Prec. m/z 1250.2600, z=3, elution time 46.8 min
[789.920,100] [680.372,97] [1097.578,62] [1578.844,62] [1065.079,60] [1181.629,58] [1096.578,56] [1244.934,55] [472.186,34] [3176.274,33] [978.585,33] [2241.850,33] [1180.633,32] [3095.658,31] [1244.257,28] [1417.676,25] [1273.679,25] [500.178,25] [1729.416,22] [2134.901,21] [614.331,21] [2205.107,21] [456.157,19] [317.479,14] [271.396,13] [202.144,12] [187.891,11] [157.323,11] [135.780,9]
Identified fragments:
680.372  y6
978.585  y9
1578.844  y14
789.920  y14++
1096.578  y19++
1180.633  y21++
1273.679  y22++
500.178  b4-NH3
1244.257  p-H2O+++
Best match: QSDWNGDLDGDWPAPM(ox)LQKPPYQDGLKPEGIHK
Posterior probability: 0.60
Close rivals: something unlisted (confidence 0.40)

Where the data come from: This sample is of Homo sapiens origin. Enzyme used for proteolysis: trypsin. Fragmentation by HCD.